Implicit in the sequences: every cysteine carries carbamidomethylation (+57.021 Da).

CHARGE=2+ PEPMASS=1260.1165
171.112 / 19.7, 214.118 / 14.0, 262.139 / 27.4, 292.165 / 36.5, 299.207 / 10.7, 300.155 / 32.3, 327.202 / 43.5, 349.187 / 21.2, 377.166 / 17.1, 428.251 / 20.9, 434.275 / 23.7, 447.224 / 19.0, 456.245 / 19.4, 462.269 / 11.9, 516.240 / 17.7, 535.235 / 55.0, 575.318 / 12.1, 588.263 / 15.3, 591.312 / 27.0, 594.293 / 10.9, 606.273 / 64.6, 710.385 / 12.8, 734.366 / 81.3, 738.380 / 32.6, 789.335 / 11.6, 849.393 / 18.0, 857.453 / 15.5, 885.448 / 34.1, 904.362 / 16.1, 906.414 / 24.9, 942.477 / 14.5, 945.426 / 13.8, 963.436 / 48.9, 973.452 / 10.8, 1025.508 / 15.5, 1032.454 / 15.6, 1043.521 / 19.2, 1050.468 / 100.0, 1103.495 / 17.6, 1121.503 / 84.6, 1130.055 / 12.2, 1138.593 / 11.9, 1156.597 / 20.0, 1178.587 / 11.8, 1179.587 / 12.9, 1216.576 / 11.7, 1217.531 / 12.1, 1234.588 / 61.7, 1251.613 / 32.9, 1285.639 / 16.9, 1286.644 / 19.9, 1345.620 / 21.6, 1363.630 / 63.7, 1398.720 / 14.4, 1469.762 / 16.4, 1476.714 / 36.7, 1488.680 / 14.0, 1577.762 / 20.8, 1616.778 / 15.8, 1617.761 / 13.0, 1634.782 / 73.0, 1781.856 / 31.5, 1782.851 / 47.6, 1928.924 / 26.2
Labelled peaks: 262.14 = y2+, 377.17 = y3+, 535.24 = y5+, 606.27 = y6+, 734.37 = y7+, 849.39 = y8+, 906.41 = y9+, 963.44 = y10+, 1050.47 = y11+, 1121.50 = y12+, 1234.59 = y13+, 1363.63 = y14+, 1476.71 = y15+, 1577.76 = y16+, 1634.78 = y17+, 1781.86 = y18+, 1928.92 = y19+, 1178.59 = y23++, 292.17 = b2+, 349.19 = b3+, 462.27 = b4+, 591.31 = b5+, 738.38 = b6+, 885.45 = b7+, 942.48 = b8+, 1043.52 = b9+, 1156.60 = b10+, 1285.64 = b11+, 1398.72 = b12+, 1469.76 = b13+, 588.26 = y6-H2O+, 945.43 = y10-H2O+, 1032.45 = y11-H2O+, 1103.50 = y12-H2O+, 1216.58 = y13-H2O+, 1345.62 = y14-H2O+, 1616.78 = y17-H2O+, 1617.76 = y17-NH3+, 1025.51 = b9-H2O+, 1138.59 = b10-H2O+, 434.28 = a4+, 710.39 = a6+, 857.45 = a7+, 1251.61 = p-NH3++, 171.11 = internal GL, 299.21 = internal KGL, 300.16 = internal GLE, 428.25 = internal KGLE, 447.22 = internal GLEF, 1286.64 = b11+ M+1, 1782.85 = y18+ M+1
Candidate sequences:
* YKGLEFFGTIELASGGDKAGTDDK, confident, 99%
Mods: none
Mass error: -1.7 ppm
Backbone bonds with an ion: 21 of 23
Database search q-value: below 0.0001
Protein: Porin (Fjoh_1779, A5FJ03)
Location: 357-380
Species: Flavobacterium johnsoniae
Neutral mass: 2518.218 Da
Residues the ladder does not order: G20-T21, D23-K24

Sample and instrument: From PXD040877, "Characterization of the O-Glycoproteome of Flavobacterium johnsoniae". In terms of species, the sample is from Flavobacterium johnsoniae UW101. The sample: strain: UW101; extract: SDS-PAGE gel bands, trypsin digest. Peptides were generated by digestion with trypsin. Measurements were performed with Orbitrap Fusion Lumos as the instrument.